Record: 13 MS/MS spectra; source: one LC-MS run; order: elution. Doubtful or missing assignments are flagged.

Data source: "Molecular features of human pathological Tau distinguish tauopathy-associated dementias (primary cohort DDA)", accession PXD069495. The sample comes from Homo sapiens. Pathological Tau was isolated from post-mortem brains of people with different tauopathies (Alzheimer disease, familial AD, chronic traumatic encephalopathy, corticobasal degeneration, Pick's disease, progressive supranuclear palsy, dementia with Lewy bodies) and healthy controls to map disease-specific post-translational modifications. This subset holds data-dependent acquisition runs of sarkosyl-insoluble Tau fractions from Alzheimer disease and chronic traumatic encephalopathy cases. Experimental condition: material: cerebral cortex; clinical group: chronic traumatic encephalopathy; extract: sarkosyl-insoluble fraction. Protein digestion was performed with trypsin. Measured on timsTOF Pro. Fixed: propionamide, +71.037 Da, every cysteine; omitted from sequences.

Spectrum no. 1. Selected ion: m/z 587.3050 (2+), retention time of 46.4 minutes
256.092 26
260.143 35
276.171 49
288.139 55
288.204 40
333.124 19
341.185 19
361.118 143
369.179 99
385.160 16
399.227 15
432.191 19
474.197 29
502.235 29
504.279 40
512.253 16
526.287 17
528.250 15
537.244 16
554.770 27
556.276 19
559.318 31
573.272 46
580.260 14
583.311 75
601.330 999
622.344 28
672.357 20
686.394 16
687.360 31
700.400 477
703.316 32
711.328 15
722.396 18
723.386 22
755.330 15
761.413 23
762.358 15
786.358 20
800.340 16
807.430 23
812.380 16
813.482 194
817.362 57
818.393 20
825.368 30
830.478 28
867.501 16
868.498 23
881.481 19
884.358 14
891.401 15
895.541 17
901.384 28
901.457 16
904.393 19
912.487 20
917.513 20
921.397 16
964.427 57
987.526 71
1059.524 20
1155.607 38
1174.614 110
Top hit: ADCLVPSEIR, 99%
Chemical formula: C49H84N14O17S
Calculated mass: 1172.5860 Da
Intensity explained: 61%
Order taken from the database: A1-D2, S7-E8, I9-R10
Fragment annotation:
  260.143 int. CL-CO
  288.139 int. CL
  288.204 y(2)+
  333.124 a(3)+
  361.118 b(3)+
  474.197 b(4)+
  502.235 int. DCLV
  504.279 y(4)+
  573.272 b(5)+
  601.330 y(5)+
  700.400 y(6)+
  813.482 y(7)+
  987.526 y(8)+

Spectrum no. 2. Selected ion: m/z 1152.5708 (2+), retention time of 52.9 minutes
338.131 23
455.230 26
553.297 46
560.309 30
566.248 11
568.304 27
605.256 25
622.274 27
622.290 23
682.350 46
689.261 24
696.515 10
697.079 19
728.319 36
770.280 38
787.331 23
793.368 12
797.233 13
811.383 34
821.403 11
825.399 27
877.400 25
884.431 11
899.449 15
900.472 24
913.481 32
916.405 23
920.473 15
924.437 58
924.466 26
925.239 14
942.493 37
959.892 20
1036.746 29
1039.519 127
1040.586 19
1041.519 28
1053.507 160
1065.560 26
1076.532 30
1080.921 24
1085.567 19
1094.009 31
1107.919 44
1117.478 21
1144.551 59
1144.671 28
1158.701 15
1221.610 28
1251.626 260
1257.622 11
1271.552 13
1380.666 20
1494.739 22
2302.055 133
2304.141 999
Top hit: VQPEVEELEPAPSGPGQQVADK, 90%
Chemical formula: C99H158N26O37
Calculated mass: 2303.1281 Da
Intensity explained: 57%
Order taken from the database: V1-V5, P10-A11, P12-S13, G14-Q17, Q18-K22
Fragment annotation:
  553.297 b(5)+
  560.309 y(5)+
  682.350 b(6)+
  793.368 b(7)-H2O+
  811.383 b(7)+
  825.399 y(8)-NH3+
  899.449 y(9)+
  924.466 b(8)+
  1053.507 b(9)+
  1221.610 b(11)+
  1251.626 y(13)+
  1380.666 y(14)+
  2304.141 p+

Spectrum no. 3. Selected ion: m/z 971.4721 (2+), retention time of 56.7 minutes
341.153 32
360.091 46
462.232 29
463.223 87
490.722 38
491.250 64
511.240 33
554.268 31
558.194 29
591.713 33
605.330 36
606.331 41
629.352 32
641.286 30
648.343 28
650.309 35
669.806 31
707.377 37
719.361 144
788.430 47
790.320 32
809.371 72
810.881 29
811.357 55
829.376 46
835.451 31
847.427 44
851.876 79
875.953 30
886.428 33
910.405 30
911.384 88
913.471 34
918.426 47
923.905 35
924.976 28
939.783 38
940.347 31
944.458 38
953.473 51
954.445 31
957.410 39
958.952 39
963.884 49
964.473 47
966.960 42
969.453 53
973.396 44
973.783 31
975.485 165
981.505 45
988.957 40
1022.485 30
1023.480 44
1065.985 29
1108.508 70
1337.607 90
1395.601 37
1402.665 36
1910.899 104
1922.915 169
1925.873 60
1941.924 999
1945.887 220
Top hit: GLVSTFTQSCQGSLSEAR, 90%
Chemical formula: C80H132N24O30S
Calculated mass: 1940.9262 Da
Intensity explained: 35%
Order taken from the database: G1-L2, V3-F6, T7-Q8, G12-L14, S15-R18
Fragment annotation:
  462.232 y(4)+
  511.240 y(9)++
  605.330 b(6)+
  719.361 y(7)+
  847.427 y(8)+
  886.428 y(16)++
  1108.508 y(10)+
  1337.607 y(12)+
  1941.924 p+

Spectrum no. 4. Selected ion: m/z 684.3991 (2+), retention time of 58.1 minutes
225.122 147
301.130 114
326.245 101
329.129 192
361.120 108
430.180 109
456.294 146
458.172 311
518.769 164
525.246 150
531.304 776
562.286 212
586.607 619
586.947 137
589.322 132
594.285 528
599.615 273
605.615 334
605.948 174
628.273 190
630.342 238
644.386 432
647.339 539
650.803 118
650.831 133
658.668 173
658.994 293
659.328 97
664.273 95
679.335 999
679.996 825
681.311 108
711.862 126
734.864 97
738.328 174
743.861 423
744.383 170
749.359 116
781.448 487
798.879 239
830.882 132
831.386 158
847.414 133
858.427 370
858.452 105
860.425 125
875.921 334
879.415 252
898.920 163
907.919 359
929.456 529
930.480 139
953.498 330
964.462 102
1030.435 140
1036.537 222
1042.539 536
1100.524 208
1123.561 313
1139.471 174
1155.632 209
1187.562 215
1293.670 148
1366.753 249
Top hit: LVILANNCPALR, 90%
Chemical formula: C60H106N18O16S
Calculated mass: 1366.7755 Da
Intensity explained: 14%
Order taken from the database: L1-V2, P9-R12
Fragment annotation:
  326.245 b(3)+
  456.294 y(4)+
  630.342 y(5)+
  744.383 y(6)+
  858.427 y(7)+
  929.456 y(8)+
  1042.539 y(9)+
  1155.632 y(10)+

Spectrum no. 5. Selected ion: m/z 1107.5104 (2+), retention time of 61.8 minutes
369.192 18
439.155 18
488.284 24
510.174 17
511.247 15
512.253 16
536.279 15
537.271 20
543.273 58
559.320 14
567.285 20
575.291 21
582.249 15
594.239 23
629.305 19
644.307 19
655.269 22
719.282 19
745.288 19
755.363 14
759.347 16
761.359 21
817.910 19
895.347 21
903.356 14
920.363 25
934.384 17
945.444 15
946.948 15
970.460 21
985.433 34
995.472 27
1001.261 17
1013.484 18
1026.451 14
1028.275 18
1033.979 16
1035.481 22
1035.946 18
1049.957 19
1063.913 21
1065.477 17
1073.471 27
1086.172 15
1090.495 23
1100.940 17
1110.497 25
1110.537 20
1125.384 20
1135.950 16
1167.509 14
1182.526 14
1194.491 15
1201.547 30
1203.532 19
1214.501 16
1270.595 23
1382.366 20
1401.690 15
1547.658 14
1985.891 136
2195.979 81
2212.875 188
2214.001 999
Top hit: LDPQTLDTEQQWDTPCPR, 90%
Chemical formula: C94H144N26O34S
Calculated mass: 2213.0059 Da
Intensity explained: 13%
Order taken from the database: L1-D2, P3-E9, Q11-W12, D13-T14, P15-R18
Fragment annotation:
  537.271 b(5)-H2O+
  543.273 y(4)+
  759.347 y(6)+
  995.472 b(9)-H2O+
  1013.484 b(9)+
  1073.471 y(8)+
  1201.547 y(9)+
  1985.891 y(16)+

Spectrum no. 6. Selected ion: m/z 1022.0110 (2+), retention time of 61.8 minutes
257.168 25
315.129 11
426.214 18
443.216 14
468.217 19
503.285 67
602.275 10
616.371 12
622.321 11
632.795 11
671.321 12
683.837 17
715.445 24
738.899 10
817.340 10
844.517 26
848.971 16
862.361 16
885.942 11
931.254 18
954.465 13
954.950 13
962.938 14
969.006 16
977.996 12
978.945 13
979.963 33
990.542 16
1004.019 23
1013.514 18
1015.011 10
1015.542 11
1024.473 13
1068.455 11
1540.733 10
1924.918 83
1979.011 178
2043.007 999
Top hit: M(ox)AEAESQVSHLEVILDQK, 60%
Fragment annotation:
  503.285 y(4)+
  616.371 y(5)+
  715.445 y(6)+
  862.361 b(8)+
  1068.455 b(10)-H2O+
  1540.733 b(14)+
  2043.007 p+

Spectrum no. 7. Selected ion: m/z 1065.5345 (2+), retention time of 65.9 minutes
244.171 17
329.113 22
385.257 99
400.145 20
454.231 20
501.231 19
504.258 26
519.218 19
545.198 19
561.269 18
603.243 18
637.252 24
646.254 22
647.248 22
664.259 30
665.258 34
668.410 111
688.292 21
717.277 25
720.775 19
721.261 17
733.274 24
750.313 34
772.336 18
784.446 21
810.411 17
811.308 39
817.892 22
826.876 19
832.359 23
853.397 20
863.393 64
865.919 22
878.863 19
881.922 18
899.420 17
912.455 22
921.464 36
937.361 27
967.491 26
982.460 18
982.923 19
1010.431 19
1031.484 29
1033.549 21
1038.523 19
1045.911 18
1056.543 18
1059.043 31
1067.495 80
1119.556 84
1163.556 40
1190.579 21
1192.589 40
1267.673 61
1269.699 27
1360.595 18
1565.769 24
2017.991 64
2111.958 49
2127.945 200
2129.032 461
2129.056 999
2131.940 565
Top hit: GASGSGSVM(ox)LPAGM(ox)INPSVPIR, 60%
Fragment annotation:
  385.257 y(3)+
  668.410 y(6)+
  750.313 b(9)+
  863.393 b(10)+
  967.491 b(12)-CH4SO+
  1031.484 b(12)+
  1056.543 p-H2O++
  1267.673 y(12)+

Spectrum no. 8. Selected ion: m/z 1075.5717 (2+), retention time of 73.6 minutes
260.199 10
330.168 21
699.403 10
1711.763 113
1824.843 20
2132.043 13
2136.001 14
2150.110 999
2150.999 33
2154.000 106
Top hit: (pyro)-QQSIKPGPELGGEFPVQDLK, 60%
Fragment annotation:
  260.199 y(2)+
  699.403 y(6)+
  2150.110 p+

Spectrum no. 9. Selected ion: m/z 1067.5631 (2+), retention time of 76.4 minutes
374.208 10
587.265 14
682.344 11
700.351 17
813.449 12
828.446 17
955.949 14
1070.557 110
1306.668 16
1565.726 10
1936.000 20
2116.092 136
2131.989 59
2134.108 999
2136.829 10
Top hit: QSLEELKPIYEQICEIK, 60%
Fragment annotation:
  587.265 b(5)+
  682.344 b(6)-H2O+
  700.351 b(6)+
  828.446 b(7)+
  1306.668 y(10)+
  2134.108 p+

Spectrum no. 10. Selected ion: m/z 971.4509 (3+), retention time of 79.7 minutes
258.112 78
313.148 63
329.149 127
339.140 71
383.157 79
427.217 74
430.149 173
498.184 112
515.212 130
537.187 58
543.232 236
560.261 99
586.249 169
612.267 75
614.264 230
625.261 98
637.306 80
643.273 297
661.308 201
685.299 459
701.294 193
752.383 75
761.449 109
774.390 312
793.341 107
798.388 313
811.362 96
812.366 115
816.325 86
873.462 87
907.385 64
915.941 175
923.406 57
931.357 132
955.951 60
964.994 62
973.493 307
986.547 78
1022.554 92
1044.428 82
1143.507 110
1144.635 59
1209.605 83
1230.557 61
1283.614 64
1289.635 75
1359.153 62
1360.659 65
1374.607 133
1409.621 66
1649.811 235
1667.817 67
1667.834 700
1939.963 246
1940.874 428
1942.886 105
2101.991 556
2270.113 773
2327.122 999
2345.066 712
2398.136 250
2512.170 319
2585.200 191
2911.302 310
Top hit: AQEADAGPAPWAASSAAACELVLTTM(ox)HR, 90%
Chemical formula: C123H194N36O42S2
Calculated mass: 2911.3593 Da
Intensity explained: 41%
Order taken from the database: A1-E3, A4-D5, P8-A9, P10-A17, C19-E20, T25-R28
Fragment annotation:
  329.149 b(3)+
  383.157 b(4)-NH3+
  498.184 b(5)-NH3+
  515.212 b(5)+
  543.232 y(4)-NH3+
  560.261 y(4)+
  586.249 b(6)+
  625.261 b(7)-H2O+
  643.273 b(7)+
  661.308 y(5)+
  774.390 y(6)+
  793.341 b(9)-H2O+
  811.362 b(9)+
  873.462 y(7)+
  986.547 y(8)+
  1283.614 y(25)-H2O++
  1289.635 y(10)+
  1360.659 y(11)+
  2101.991 y(19)+
  2270.113 y(21)+
  2327.122 y(22)+
  2398.136 y(23)+

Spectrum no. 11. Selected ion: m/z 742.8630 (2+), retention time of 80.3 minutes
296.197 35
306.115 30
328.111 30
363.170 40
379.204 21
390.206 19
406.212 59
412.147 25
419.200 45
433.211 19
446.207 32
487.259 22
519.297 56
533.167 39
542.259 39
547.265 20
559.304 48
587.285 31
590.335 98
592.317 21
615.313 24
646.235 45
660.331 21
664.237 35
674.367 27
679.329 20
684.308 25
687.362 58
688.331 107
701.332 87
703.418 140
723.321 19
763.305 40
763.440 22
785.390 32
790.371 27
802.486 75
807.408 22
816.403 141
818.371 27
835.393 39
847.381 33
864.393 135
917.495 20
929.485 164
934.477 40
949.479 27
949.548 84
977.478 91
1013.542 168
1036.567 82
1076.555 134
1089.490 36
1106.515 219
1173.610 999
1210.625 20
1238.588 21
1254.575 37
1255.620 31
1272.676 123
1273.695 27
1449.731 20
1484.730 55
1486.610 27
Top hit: TGM(ox)LPANYIEFVN, 99%
Chemical formula: C67H101N15O21S
Calculated mass: 1483.7017 Da
Intensity explained: 18%
Order taken from the database: T1-M3, P5-A6, F11-N13
Fragment annotation:
  306.115 b(3)+
  379.204 y(3)+
  419.200 b(4)+
  587.285 b(6)+
  684.308 b(7)-NH3+
  701.332 b(7)+
  847.381 b(8)-NH3+
  864.393 b(8)+
  949.479 a(9)+
  977.478 b(9)+
  1089.490 b(10)-NH3+
  1106.515 b(10)+
Looks chimeric with: ESGCSFVLALMQK (2+, m/z 742.37): y(3)+ 406.212, y(4)+ 519.297, y(5)+ 590.335, y(6)+ 703.418, y(7)+ 802.486

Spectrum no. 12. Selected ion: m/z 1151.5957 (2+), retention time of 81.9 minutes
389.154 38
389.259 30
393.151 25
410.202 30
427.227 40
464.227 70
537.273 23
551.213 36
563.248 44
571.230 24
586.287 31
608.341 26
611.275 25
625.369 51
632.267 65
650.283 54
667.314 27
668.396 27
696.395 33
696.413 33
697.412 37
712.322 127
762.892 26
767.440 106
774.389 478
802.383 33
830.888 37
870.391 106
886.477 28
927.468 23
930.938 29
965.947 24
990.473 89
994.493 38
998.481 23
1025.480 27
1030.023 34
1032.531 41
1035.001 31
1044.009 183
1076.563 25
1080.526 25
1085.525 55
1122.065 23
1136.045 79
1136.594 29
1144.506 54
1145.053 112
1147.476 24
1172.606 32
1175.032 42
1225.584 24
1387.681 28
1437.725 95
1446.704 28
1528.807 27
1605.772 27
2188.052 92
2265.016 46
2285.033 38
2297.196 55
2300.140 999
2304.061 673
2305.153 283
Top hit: VVNQLAAAYEQDLLPGGCTLR, 60%
Fragment annotation:
  608.341 b(6)-NH3+
  625.369 b(6)+
  696.395 b(7)+
  767.440 b(8)+
  774.389 y(7)+
  830.888 y(15)-NH3++
  1044.009 y(19)-NH3++
  1528.807 b(14)+

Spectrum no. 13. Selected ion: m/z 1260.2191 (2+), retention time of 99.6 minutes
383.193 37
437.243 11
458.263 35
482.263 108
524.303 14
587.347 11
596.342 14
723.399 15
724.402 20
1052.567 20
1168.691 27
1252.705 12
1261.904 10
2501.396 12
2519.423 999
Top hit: APDVVIGADTIVTVGGLILEKPVDK, 90%
Chemical formula: C114H195N27O36
Calculated mass: 2518.4258 Da
Intensity explained: 18%
Order taken from the database: A1-V4, I6-A8, D9-I11, V12-V14, G15-K21, P22-K25
Fragment annotation:
  383.193 b(4)+
  458.263 y(4)+
  482.263 b(5)+
  723.399 b(8)+
  1052.567 b(11)+
  1168.691 y(11)+